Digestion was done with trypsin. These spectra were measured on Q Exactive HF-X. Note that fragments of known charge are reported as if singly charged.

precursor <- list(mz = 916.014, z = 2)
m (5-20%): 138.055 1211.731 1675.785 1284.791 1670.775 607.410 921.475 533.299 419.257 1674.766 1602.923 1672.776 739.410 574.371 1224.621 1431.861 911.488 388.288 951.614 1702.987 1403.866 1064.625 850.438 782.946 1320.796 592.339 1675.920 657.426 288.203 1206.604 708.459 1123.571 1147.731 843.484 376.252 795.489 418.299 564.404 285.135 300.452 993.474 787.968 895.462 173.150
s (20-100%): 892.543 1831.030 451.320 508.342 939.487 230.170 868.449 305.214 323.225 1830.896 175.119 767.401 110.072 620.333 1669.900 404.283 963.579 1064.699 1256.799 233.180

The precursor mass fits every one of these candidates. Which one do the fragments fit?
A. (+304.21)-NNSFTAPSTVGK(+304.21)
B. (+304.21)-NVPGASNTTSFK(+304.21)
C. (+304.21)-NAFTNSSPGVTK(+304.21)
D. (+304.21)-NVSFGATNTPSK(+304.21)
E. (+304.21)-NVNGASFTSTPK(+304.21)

A - (+304.21)-NNSFTAPSTVGK(+304.21). Totals of matched b and y ions: 16 for A, 2 for B, 6 for C, 2 for D and 2 for E.

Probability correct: 0.99
Explained peaks:
m/z 305.214: intact tag
m/z 419.257: b_1
m/z 451.320: y_1
m/z 508.342: y_2
m/z 533.299: b_2
m/z 592.339: a_3
m/z 607.410: y_3
m/z 620.333: b_3
m/z 708.459: y_4
m/z 739.410: a_4
m/z 767.401: b_4
m/z 795.489: y_5
m/z 850.438: b_5-H2O
m/z 868.449: b_5
m/z 892.543: y_6
m/z 911.488: a_6
m/z 921.475: b_6-H2O
m/z 939.487: b_6
m/z 963.579: y_7
m/z 1064.625: y_8
m/z 1123.571: b_8
m/z 1206.604: b_9-H2O
m/z 1224.621: b_9
m/z 1831.030: parent